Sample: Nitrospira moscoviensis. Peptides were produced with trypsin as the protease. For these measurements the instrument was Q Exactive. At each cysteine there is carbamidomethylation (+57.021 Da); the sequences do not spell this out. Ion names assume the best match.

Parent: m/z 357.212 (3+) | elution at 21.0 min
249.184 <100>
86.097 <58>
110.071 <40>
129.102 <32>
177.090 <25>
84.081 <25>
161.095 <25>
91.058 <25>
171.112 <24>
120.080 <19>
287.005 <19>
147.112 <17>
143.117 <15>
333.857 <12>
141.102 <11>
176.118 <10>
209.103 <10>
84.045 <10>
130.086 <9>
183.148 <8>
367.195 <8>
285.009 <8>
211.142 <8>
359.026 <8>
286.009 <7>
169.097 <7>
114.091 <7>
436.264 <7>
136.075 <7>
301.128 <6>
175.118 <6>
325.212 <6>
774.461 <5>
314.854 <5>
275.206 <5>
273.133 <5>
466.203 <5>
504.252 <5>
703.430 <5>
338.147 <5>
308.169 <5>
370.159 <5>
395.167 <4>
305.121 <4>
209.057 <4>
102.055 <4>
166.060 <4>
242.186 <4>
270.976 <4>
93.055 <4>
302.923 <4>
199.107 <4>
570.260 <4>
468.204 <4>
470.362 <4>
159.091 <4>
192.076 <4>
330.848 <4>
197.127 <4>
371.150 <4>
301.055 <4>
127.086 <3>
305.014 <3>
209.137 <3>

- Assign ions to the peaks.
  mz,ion
147.11,y1
275.21,y2
703.43,y6
774.46,y7
436.26,y8(2+)
199.11,b2
367.20,b4
129.10,y1-H2O
130.09,y1-NH3
171.11,a2
84.08,immonium K-NH3
86.10,immonium L/I

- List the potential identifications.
  TPPASDLLKK, almost certain

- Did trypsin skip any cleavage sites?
  1 (after K9).

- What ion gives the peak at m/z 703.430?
  m/z 703.430 = y6; the last 6 residues (SDLLKK), charge 1+.